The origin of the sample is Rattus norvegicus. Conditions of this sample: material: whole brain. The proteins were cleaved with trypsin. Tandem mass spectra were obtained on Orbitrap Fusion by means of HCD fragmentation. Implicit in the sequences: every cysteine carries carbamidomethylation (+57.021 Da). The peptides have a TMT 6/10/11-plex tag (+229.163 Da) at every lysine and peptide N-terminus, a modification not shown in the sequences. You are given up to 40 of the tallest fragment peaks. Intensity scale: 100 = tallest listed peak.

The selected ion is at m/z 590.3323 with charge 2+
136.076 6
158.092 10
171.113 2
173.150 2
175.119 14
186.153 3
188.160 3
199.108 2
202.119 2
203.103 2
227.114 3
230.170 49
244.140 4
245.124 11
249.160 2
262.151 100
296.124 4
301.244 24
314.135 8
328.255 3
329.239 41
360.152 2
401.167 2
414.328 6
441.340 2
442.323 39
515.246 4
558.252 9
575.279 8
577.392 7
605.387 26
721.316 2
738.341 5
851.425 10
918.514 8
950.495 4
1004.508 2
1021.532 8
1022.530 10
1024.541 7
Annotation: Imm-Y at 136.076 | y1-17 at 158.092 | int PT-28 at 171.113 | y1 at 175.119 | int PT at 199.108 | cleaved tag at 230.170 | y2-18 at 244.140 | y2-17 at 245.124 | y2 at 262.151 | int PTD-18 at 296.124 | a1 at 301.244 | int PTD at 314.135 | b1 at 329.239 | y3-17 at 360.152 | int PTDS at 401.167 | a2 at 414.328 | b2 at 442.323 | y5-17 at 558.252 | y5 at 575.279 | a3 at 577.392 | b3 at 605.387 | y6-17 at 721.316 | y6 at 738.341 | y7 at 851.425 | b6 at 918.514
Suggested sequence: VIYPTDSR (firm)
Monoisotopic mass: 1178.6498 Da; Error: +0.2 ppm; Explained intensity: 88%; Cleavages seen: 5 of 7; Species: Rattus norvegicus